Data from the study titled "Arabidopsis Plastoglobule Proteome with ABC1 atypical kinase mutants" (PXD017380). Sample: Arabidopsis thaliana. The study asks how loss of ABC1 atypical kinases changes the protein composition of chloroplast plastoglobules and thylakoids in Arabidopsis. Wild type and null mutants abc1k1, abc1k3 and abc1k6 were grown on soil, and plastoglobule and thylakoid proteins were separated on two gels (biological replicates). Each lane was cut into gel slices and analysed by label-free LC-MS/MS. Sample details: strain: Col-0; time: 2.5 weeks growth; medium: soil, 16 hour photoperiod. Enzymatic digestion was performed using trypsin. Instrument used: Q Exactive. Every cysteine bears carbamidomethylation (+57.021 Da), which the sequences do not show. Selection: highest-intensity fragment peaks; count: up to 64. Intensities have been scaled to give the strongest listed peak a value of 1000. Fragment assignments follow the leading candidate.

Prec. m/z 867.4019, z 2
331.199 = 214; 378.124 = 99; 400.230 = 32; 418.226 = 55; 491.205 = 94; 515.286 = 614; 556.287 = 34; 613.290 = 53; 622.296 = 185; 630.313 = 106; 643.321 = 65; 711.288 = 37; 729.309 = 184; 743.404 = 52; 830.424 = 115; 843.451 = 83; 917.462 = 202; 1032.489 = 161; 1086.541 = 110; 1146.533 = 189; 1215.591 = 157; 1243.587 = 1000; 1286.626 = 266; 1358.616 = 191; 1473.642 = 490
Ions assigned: 331.199 is y3, 515.286 is y5, 613.290 is y6-NH3, 622.296 is y12 2+, 630.313 is y6, 743.404 is y7, 830.424 is y8, 917.462 is y9, 1032.489 is y10, 1146.533 is y11, 1243.587 is y12, 1358.616 is y13, 1473.642 is y14
Candidates, best first:
1) LFDDPNDSSLDPSPSK 99%
PTMs: none | Elemental formula: C74H112N18O30 | Calculated mass: 1732.7792 Da | Error: +5.8 ppm | Residues the ladder does not order: L1-F2, P12-S13, P14-K16